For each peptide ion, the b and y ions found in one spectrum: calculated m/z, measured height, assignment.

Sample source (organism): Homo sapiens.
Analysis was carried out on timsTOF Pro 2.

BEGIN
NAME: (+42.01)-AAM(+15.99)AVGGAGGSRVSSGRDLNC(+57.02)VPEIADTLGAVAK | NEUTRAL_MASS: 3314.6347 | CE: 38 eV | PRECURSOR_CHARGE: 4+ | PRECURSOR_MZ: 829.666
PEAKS
774.4356 <100.0> "y8";
592.8297 <78.9> "y12++";
845.4727 <66.8> "y9";
687.3130 <64.5> "b8";
1179.5499 <63.2> "b24++";
616.2759 <62.1> "b7";
1066.5022 <58.4> "b22++";
958.5568 <41.0> "y10";
403.1646 <39.8> "b4";
1236.0919 <39.8> "b25++";
559.2545 <34.9> "b6";
659.4086 <30.7> "y7";
1184.6521 <28.9> "y12";
1044.4891 <22.3> "b12"
END

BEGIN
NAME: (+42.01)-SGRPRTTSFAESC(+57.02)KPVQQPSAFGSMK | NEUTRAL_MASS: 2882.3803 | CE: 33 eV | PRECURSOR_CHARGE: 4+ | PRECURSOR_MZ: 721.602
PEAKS
740.3359 <100.0> "b13++";
660.3206 <90.2> "b12++";
926.4400 <79.9> "y17++";
638.8214 <79.3> "y12++";
412.7022 <76.1> "y8++";
516.7647 <67.4> "b9++";
804.3834 <60.9> "b14++";
890.9214 <60.9> "y16++";
824.3971 <54.9> "y8";
727.3444 <53.8> "y7";
1030.5026 <46.7> "b18++";
1080.5143 <41.3> "y10";
826.4001 <38.0> "y15++";
952.4557 <38.0> "y9";
1179.5826 <37.0> "y11";
1232.6018 <37.0> "b11";
885.4537 <35.9> "b8";
616.8046 <34.2> "b11++";
569.2752 <31.5> "y5";
1479.6646 <27.2> "b13"
END

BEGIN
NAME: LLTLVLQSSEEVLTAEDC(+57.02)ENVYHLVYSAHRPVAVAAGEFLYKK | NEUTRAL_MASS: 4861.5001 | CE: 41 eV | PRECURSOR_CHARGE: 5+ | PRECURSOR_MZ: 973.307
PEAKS
328.2231 <100.0> "b3";
540.3755 <95.4> "b5";
563.3188 <88.4> "y10++";
1084.6249 <79.0> "b10";
878.9965 <75.2> "y16++";
781.5182 <72.1> "b7";
1312.7358 <69.8> "b12";
955.5823 <67.5> "b9";
955.5247 <60.5> "y8";
653.4597 <50.4> "b6";
1213.6675 <49.6> "b11";
1295.7358 <44.2> "y12";
884.4876 <43.4> "y7";
1125.6302 <29.5> "y10"
END

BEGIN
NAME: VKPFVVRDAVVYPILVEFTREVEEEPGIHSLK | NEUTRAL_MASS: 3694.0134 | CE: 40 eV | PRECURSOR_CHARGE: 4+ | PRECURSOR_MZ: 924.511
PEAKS
950.4760 <100.0> "y16++";
376.2267 <88.2> "y7++";
1243.1523 <83.0> "y21++";
605.8690 <68.8> "b11++";
898.5453 <67.0> "b16++";
1056.5522 <59.4> "y18++";
1113.0942 <59.4> "y19++";
1000.0102 <58.3> "y17++";
228.1707 <55.3> "b2";
1377.7393 <52.3> "y24++";
1161.6206 <50.6> "y20++";
880.4887 <48.8> "y8";
1012.5938 <47.1> "b9";
1562.8375 <47.1> "y27++";
849.0110 <46.5> "b15++";
963.0666 <45.9> "b17++";
687.4006 <45.3> "b12++";
556.3348 <43.5> "b10++";
506.8005 <42.9> "b9++";
1009.5313 <38.8> "y9";
1138.5739 <37.6> "y10";
1292.6865 <34.1> "y22++";
735.9270 <31.8> "b13++";
654.3933 <30.0> "y6";
1373.7939 <27.1> "b12";
751.4461 <22.4> "y7";
1210.7307 <21.8> "b11";
1279.2307 <5.3> "b22++"
END

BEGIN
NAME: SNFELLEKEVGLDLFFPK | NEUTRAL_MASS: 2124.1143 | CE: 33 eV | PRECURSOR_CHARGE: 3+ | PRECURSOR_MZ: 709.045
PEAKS
936.5189 <100.0> "y8";
767.9294 <95.0> "y13++";
962.5270 <89.3> "y16++";
545.7744 <87.4> "b9++";
879.4975 <62.9> "y7";
349.1506 <62.3> "b3";
680.3614 <56.6> "b12++";
766.4134 <51.6> "y6";
1164.6299 <47.2> "y10";
711.3874 <46.5> "y12++";
651.3865 <45.3> "y5";
833.4039 <39.0> "b7";
1292.7249 <33.3> "y11";
824.4714 <30.2> "y14++";
888.9927 <29.6> "y15++";
1035.5874 <27.7> "y9";
244.1656 <26.4> "y2";
704.3614 <8.2> "b6";
1090.5415 <6.9> "b9"
END

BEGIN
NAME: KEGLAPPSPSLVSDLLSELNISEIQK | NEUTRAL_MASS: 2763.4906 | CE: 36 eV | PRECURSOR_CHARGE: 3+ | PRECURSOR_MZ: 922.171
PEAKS
1024.5492 <100.0> "b20++";
580.8115 <98.4> "y10++";
275.1714 <86.8> "y2";
604.3301 <84.1> "y5";
846.4644 <77.2> "b17++";
794.9250 <75.1> "y14++";
588.8348 <74.6> "b12++";
1189.1285 <69.3> "b23++";
499.2875 <68.8> "b5";
831.4570 <68.8> "y7";
967.5277 <66.7> "b19++";
1133.6124 <64.0> "y21++";
689.8643 <62.5> "b14++";
717.4141 <61.9> "y6";
539.3006 <60.3> "b11++";
632.3508 <59.3> "b13++";
1124.6072 <59.3> "b22++";
844.4593 <55.6> "y15++";
802.9484 <54.0> "b16++";
1169.1310 <52.9> "y22++";
1273.6998 <52.9> "y11";
1036.5597 <51.9> "y19++";
388.2554 <48.7> "y3";
746.4063 <48.7> "b15++";
944.5173 <48.7> "y17++";
944.5411 <48.1> "y8";
1077.5939 <46.0> "b11";
1081.0912 <45.5> "b21++";
258.1448 <44.4> "b2";
517.2980 <44.4> "y4";
910.9857 <39.7> "b18++";
1160.6157 <38.6> "y10";
1309.6998 <36.5> "b25++";
637.3535 <33.3> "y11++";
596.3402 <32.8> "b6";
1245.6705 <31.2> "b24++";
1176.6624 <30.7> "b12";
1263.6943 <27.5> "b13";
1073.5837 <27.0> "y9";
780.4250 <25.4> "b8"
END

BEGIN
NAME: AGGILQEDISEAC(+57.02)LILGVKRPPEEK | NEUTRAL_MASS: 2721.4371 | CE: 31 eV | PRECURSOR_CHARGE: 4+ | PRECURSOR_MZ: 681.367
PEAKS
540.3140 <100.0> "b6";
633.3824 <91.0> "y11++";
576.8404 <78.1> "y10++";
412.2554 <67.4> "b5";
1092.0725 <67.4> "y19++";
769.9398 <62.4> "y13++";
1156.1018 <59.0> "y20++";
897.4677 <56.7> "b9";
689.9245 <56.2> "y12++";
805.4584 <54.5> "y14++";
299.1714 <53.4> "b4";
599.3035 <47.2> "y5";
378.2060 <46.1> "y6++";
276.1554 <45.5> "y2";
520.2984 <45.5> "y9++";
883.4996 <44.9> "y7";
913.4957 <43.3> "y16++";
869.9797 <40.5> "y15++";
1152.6736 <35.4> "y10";
1039.5895 <34.8> "y9";
1027.5511 <30.9> "y18++";
669.3566 <29.2> "b7";
755.4046 <24.2> "y6";
784.3835 <23.6> "b8";
1184.5793 <19.7> "b12"
END

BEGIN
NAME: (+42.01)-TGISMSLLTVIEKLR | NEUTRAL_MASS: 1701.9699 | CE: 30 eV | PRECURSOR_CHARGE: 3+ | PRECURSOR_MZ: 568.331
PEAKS
545.3406 <100.0> "y4";
658.4246 <95.8> "y5";
416.2980 <83.7> "y3";
288.2030 <58.6> "y2";
379.2502 <57.2> "y6++";
314.1711 <56.3> "b3";
329.7159 <54.4> "y5++";
757.4930 <53.0> "y6";
946.4914 <35.8> "b9";
1045.5598 <25.6> "b10"
END

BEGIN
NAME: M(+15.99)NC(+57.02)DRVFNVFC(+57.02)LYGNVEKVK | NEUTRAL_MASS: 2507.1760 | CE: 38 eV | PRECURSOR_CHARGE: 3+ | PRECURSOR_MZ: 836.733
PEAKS
527.2157 <100.0> "b8++";
605.3184 <79.9> "y10++";
1124.0562 <74.8> "y18++";
650.2841 <74.2> "b10++";
678.8527 <70.1> "y11++";
387.2294 <58.7> "y7++";
576.7499 <57.7> "b9++";
503.3188 <50.5> "y4";
908.4767 <50.5> "y15++";
1053.4241 <47.4> "b8";
773.4516 <45.9> "y7";
716.4301 <42.8> "y6";
939.3812 <42.8> "b7";
1003.4395 <41.2> "b16++";
792.3127 <40.2> "b6";
468.7611 <39.7> "y8++";
936.5149 <38.7> "y8";
1356.6980 <38.1> "y11";
1049.5990 <36.1> "y9";
1152.4924 <36.1> "b9";
1209.6296 <30.4> "y10";
1455.7665 <28.3> "y12";
1299.5609 <27.8> "b10";
1569.8093 <27.3> "y13";
1459.5916 <26.8> "b11"
END

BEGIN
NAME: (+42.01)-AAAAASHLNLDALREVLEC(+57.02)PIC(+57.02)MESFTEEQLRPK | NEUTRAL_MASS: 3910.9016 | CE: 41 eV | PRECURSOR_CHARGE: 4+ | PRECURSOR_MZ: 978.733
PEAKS
574.3090 <100.0> "y9++";
398.2034 <97.5> "b5";
709.3810 <97.5> "b14++";
879.9785 <94.2> "b17++";
735.3784 <80.2> "b8";
747.8665 <78.5> "y12++";
1024.5151 <66.9> "b19++";
1000.5422 <65.3> "y8";
641.4093 <64.5> "y5";
770.4519 <57.9> "y6";
256.1292 <57.0> "b3";
617.8250 <55.4> "y10++";
1077.5323 <47.9> "b11";
944.4998 <33.9> "b18++";
1654.7563 <7.4> "y13"
END

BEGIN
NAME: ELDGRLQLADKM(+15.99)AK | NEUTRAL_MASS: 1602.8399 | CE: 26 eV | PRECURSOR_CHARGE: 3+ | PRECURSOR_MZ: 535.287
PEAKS
517.2892 <100.0> "y9++";
460.7471 <99.3> "y8++";
463.2587 <94.1> "b8++";
693.8560 <89.7> "b12++";
286.1454 <86.0> "b5++";
243.1339 <79.4> "b2";
620.3383 <77.2> "b11++";
729.3745 <64.7> "b13++"
END

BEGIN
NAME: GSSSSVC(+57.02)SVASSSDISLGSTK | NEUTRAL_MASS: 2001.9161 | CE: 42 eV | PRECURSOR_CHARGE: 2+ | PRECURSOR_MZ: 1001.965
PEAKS
335.1925 <100.0> "y3";
820.4411 <94.4> "y8";
1152.5742 <87.8> "y12";
1498.7053 <86.9> "y15";
851.3564 <84.1> "b9";
907.4731 <81.3> "y9";
752.2880 <66.4> "b8";
505.2253 <61.7> "b6";
592.3301 <49.5> "y6";
994.5051 <49.5> "y10";
1338.6747 <46.7> "y14";
505.2980 <41.1> "y5";
1081.5371 <40.2> "y11";
922.3935 <34.6> "b10";
392.2140 <17.8> "y4"
END

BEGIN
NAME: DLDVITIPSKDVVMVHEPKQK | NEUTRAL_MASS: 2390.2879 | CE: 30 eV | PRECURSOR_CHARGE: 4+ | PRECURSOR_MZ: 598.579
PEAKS
811.4402 <100.0> "y14++";
975.0480 <93.7> "y17++";
918.5060 <83.8> "y16++";
867.9822 <82.4> "y15++";
498.7684 <74.7> "y8++";
763.9103 <71.8> "b14++";
344.1452 <69.0> "b3";
813.4446 <67.6> "b15++";
443.2137 <62.0> "b4";
597.8368 <59.9> "y10++";
766.4206 <57.0> "y6";
500.3191 <50.7> "y4";
996.5295 <50.7> "y8";
629.3617 <43.7> "y5";
1095.5979 <43.0> "y9";
865.4890 <38.7> "y7";
657.3454 <30.3> "b6";
1309.6932 <7.0> "y11"
END